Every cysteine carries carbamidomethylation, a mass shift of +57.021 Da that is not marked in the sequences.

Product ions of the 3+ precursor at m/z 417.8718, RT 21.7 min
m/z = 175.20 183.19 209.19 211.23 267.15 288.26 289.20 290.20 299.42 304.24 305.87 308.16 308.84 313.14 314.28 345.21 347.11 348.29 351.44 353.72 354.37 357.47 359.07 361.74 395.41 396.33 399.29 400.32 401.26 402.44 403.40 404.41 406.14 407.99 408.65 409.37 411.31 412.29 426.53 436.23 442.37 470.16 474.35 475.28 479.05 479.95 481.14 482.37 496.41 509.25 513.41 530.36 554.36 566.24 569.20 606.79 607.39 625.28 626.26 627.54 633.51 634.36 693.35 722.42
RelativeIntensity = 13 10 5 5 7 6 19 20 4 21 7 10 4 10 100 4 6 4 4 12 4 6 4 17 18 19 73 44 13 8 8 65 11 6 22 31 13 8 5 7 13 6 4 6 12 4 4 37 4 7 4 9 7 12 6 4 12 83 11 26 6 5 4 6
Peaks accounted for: 175.20 = y1+; 289.20 = y2+; 530.36 = y4+; 627.54 = y5+; 314.28 = y5++; 554.36 = y9++; 625.28 = b6+; 313.14 = b6++; 722.42 = b7+; 361.74 = b7++; 482.37 = b9++; 304.24 = b6-H2O++; 409.37 = b8-H2O++; 399.29 = y3-H2O+ or y10+++; 626.26 = b6+ M+1
Top candidate: GSDHVEPLQNR
Probability correct: 99%
Modifications: none
Share of listed intensity explained: 49%
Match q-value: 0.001
Peptide ends: one end was not made by the enzyme

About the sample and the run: The sample analysed here came from Arabidopsis thaliana. Sample details: material: recombinant phototropin2 protein; genotype: kinase-dead Phot2 (Phot2-DN). Proteolysis was carried out with trypsin. Which instrument and fragmentation? LTQ Orbitrap and CID. Fragment tolerance: 0.5 m/z.